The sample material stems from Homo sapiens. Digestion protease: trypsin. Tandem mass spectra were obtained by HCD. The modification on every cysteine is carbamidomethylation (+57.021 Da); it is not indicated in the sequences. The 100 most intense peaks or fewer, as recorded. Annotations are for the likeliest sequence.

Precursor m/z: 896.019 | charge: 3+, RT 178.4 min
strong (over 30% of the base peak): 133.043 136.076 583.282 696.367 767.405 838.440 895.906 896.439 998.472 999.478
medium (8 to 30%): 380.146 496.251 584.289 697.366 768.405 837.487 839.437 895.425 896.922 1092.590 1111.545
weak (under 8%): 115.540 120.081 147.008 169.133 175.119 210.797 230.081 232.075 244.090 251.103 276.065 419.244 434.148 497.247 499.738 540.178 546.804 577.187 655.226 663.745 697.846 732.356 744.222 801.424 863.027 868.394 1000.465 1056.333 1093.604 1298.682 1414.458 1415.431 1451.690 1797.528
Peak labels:
mz,ion
175.119,y1 +R
496.251,y4 +SYA
583.282,y5 +S
696.367,y6 +L
767.405,y7 +A
838.440,y8 +A
998.472,y9 +C
499.738,y9^2
1111.545,y10 +L
380.146,b3 +YDT
540.178,b4 +C
1414.458,b11
251.103,a2
232.075,int CA
244.090,int NE
276.065,int DC
434.148,int CLC
133.043,Imm-C(cam)
136.076,Imm-Y
584.289,y5+i
697.366,y6+i
768.405,y7+i
839.437,y8+i
999.478,y9+i
Assignment: YDTCNCQNNEDCLCAALSSYAR via the M+1 peak - 55% or YDTCNCQNN(+0.98)EDCLCAALSSYAR - 15% or YDTCNCQN(+0.98)NEDCLCAALSSYAR - 5% or YDTCN(+0.98)CQNNEDCLCAALSSYAR - 5% or another sequence or form - 20%
Protein: Mucin-2 (MUC2, Q02817)